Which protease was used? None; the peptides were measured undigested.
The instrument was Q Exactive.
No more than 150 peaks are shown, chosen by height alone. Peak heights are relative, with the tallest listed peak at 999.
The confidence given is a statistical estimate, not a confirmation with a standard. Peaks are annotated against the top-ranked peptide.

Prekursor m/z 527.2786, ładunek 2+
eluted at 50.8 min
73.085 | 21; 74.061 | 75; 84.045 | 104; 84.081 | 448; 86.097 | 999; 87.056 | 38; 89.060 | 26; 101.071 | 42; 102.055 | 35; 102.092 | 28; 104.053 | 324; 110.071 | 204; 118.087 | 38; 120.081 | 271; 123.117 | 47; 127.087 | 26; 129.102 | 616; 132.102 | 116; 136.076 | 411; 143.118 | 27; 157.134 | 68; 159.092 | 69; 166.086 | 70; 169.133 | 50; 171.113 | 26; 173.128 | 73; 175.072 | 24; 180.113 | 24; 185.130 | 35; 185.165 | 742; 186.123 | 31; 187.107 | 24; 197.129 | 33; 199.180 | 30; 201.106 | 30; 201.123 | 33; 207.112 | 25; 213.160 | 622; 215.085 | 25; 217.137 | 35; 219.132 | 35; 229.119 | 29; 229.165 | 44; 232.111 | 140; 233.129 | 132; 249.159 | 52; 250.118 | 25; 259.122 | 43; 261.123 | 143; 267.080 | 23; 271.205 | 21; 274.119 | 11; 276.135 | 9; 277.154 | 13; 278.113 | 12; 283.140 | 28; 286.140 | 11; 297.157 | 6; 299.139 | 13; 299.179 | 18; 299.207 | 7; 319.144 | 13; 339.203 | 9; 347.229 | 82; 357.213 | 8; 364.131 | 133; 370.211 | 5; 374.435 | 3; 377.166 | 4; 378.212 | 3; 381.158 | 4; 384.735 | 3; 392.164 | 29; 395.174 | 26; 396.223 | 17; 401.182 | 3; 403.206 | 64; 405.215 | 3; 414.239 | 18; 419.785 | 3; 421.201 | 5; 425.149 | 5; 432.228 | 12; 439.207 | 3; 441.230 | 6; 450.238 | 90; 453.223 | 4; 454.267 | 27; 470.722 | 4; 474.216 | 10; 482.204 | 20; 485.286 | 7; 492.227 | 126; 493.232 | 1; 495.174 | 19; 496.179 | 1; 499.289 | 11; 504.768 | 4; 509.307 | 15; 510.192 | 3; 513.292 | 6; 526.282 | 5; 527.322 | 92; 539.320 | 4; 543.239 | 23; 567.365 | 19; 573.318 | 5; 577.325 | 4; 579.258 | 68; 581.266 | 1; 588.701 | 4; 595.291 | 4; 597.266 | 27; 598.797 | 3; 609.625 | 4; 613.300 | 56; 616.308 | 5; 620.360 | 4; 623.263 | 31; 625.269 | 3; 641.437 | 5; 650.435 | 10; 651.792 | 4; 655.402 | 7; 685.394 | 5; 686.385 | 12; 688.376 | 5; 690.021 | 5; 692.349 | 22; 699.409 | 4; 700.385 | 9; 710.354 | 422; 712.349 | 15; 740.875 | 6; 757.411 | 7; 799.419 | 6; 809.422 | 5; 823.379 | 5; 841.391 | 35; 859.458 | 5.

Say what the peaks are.
y1 +L (132.10); y2 +S (219.13); y3 +K (347.23); y4 +C (450.24); y5 +Y (613.30); y6 +P (710.35); y7 +M (841.39); y7++ (421.20); b2 +VL (213.16); y2-H2O (201.12); y4-H2O (432.23); y5-H2O (595.29); y6-H2O (692.35); y7-H2O (823.38); a2 (185.17); internal-CK (232.11); internal-PY-CO (233.13); internal-PY (261.12); internal-YC (267.08); internal-CKS (319.14); internal-PYC (364.13); internal-MPY (392.16); internal-YCK (395.17); internal-YCKS (482.20); internal-PYCK (492.23); internal-MPYC (495.17); internal-PYCKS (579.26); immonium K-NH3 (84.08); immonium L/I (86.10); immonium M (104.05); immonium Y (136.08); internal-PYCK iso1 (493.23); internal-MPYC iso1 (496.18)

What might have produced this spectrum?
* VLMPYCKSL (0.99)

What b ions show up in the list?
b2.

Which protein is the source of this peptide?
Laminin subunit beta-1 (LAMB1, P07942), residues 705 to 713.

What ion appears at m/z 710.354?
The peak at m/z 710.354 is y6: the last 6 residues (PYCKSL), charge 1+.

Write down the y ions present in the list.
y1, y2, y3, y4, y5, y6 and y7.